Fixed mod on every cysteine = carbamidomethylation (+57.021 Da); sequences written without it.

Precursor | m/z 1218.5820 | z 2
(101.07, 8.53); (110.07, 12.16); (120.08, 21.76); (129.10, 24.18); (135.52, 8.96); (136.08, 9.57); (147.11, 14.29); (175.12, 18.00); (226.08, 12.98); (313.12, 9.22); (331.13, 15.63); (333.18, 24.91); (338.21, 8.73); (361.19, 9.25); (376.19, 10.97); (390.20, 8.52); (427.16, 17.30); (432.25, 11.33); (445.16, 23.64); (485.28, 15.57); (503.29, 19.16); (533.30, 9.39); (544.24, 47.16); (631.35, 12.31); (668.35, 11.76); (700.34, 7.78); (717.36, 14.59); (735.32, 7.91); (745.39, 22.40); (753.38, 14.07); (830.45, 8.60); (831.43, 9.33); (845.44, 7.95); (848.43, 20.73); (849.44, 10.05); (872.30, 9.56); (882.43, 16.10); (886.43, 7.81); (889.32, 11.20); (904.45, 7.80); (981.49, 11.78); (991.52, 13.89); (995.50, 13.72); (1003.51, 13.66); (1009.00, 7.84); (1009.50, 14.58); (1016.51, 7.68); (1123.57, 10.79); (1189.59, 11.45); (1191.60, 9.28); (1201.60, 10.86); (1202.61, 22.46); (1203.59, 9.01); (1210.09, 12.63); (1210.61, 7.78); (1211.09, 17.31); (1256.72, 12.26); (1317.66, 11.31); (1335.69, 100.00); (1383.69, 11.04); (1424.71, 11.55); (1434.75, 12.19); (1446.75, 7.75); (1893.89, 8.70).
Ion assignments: y1 +K = 147.11, y3 +GE = 333.18, y4 +V = 432.25, y5 +T = 533.30, y7 +GY = 753.38, y8 +E = 882.43, y9 +V = 981.49, y12 +PEK = 1335.69, y12++ = 668.35, y13 +V = 1434.75, b3 +(+42.01)-SNS = 331.13, b4 +N = 445.16, b5 +V = 544.24, b8 +DDD = 889.32, y1-H2O = 129.10, y12-H2O = 1317.66, b2-H2O = 226.08, b3-H2O = 313.12, b4-H2O = 427.16, b8-NH3 = 872.30, precursor-NH3++ = 1210.09, imm. Y = 136.08
ID: (+42.01)-SNSNVDDDLVPEKVEGYTVGEK, 99%
Error: +6.3 ppm; Explained intensity: 46%; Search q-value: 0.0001; Protein match: Rho GDP-dissociation inhibitor (RDI1, Q5AND4); Location: 2-23; Organism: Candida albicans; Measured neutral mass: 2435.149 Da; Residues whose order the peaks leave open: S1-S3, P11-K13, G16-Y17, G20-E21

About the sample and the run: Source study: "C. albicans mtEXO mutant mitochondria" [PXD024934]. The sample is from Candida albicans. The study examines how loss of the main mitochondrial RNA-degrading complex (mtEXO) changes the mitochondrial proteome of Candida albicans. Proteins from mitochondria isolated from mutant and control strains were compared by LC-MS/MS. Sample conditions: material: isolated mitochondria; extract: FASP trypsin digest. The protease used was trypsin. MS/MS on LTQ Orbitrap Elite, fragmentation by HCD.